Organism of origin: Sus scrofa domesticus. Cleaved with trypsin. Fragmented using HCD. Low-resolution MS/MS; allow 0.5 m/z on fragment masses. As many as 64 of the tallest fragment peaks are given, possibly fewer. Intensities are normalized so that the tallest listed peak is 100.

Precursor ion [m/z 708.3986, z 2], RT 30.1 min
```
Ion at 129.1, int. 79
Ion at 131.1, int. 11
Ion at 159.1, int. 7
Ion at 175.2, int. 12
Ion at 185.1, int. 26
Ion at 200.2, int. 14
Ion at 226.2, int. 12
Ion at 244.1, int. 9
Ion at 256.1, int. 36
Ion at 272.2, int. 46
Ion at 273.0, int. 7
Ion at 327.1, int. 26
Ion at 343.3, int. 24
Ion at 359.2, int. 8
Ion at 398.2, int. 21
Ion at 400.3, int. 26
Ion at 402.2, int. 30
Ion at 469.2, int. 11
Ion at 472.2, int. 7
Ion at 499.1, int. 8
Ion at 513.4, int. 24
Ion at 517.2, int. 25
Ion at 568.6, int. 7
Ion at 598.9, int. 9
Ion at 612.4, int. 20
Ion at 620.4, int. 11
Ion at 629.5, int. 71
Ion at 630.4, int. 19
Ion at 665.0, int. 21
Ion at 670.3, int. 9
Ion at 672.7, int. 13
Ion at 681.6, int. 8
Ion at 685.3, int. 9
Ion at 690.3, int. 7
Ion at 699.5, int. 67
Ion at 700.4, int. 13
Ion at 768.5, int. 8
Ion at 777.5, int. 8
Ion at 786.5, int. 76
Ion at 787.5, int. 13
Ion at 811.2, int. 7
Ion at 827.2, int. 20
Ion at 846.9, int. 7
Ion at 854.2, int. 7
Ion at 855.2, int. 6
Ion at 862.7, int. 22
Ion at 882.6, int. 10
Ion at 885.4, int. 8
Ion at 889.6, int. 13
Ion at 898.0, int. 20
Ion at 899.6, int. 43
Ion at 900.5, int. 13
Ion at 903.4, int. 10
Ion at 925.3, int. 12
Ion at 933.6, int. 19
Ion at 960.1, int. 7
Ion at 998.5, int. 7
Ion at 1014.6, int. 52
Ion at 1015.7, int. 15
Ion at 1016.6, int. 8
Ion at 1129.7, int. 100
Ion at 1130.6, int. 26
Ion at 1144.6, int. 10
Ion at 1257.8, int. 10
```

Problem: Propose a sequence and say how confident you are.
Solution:
#1 SAKDDLSSVLKPR (confidence 99%)

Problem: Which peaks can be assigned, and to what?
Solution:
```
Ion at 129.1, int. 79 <n/a>
Ion at 131.1, int. 11 <a2>
Ion at 159.1, int. 7 <b2>
Ion at 175.2, int. 12 <y1>
Ion at 185.1, int. 26 <n/a>
Ion at 200.2, int. 14 <n/a>
Ion at 226.2, int. 12 <n/a>
Ion at 244.1, int. 9 <n/a>
Ion at 256.1, int. 36 <n/a>
Ion at 272.2, int. 46 <y2>
Ion at 273.0, int. 7 <n/a>
Ion at 327.1, int. 26 <n/a>
Ion at 343.3, int. 24 <n/a>
Ion at 359.2, int. 8 <b7++>
Ion at 398.2, int. 21 <n/a>
Ion at 400.3, int. 26 <y3>
Ion at 402.2, int. 30 <b4>
Ion at 469.2, int. 11 <n/a>
Ion at 472.2, int. 7 <n/a>
Ion at 499.1, int. 8 <b5-H2O>
Ion at 513.4, int. 24 <y4>
Ion at 517.2, int. 25 <b5>
Ion at 568.6, int. 7 <n/a>
Ion at 598.9, int. 9 <n/a>
Ion at 612.4, int. 20 <y5>
Ion at 620.4, int. 11 <y11-H2O++>
Ion at 629.5, int. 71 <y11++>
Ion at 630.4, int. 19 <n/a>
Ion at 665.0, int. 21 <y12++>
Ion at 670.3, int. 9 <n/a>
Ion at 672.7, int. 13 <n/a>
Ion at 681.6, int. 8 <y6-H2O>
Ion at 685.3, int. 9 <n/a>
Ion at 690.3, int. 7 <n/a>
Ion at 699.5, int. 67 <n/a>
Ion at 700.4, int. 13 <n/a>
Ion at 768.5, int. 8 <y7-H2O>
Ion at 777.5, int. 8 <n/a>
Ion at 786.5, int. 76 <y7>
Ion at 787.5, int. 13 <y7 isotope>
Ion at 811.2, int. 7 <n/a>
Ion at 827.2, int. 20 <n/a>
Ion at 846.9, int. 7 <n/a>
Ion at 854.2, int. 7 <n/a>
Ion at 855.2, int. 6 <n/a>
Ion at 862.7, int. 22 <n/a>
Ion at 882.6, int. 10 <y8-NH3>
Ion at 885.4, int. 8 <b9-H2O>
Ion at 889.6, int. 13 <n/a>
Ion at 898.0, int. 20 <n/a>
Ion at 899.6, int. 43 <y8>
Ion at 900.5, int. 13 <y8 isotope>
Ion at 903.4, int. 10 <b9>
Ion at 925.3, int. 12 <n/a>
Ion at 933.6, int. 19 <n/a>
Ion at 960.1, int. 7 <n/a>
Ion at 998.5, int. 7 <b10-H2O>
Ion at 1014.6, int. 52 <y9>
Ion at 1015.7, int. 15 <y9 isotope>
Ion at 1016.6, int. 8 <b10>
Ion at 1129.7, int. 100 <y10>
Ion at 1130.6, int. 26 <y10 isotope>
Ion at 1144.6, int. 10 <b11>
Ion at 1257.8, int. 10 <y11>
```

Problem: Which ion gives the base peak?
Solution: The peak at m/z 1129.7 belongs to y10, i.e. the last 10 residues (DDLSSVLKPR), charge 1+.

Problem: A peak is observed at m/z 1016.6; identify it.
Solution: m/z 1016.6 corresponds to b10, i.e. the first 10 residues (SAKDDLSSVL), charge 1+.

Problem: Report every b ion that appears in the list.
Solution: b2, b4, b5, b7, b9, b10 and b11.

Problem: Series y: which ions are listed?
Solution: y1, y2, y3, y4, y5, y7, y8, y9, y10, y11 and y12.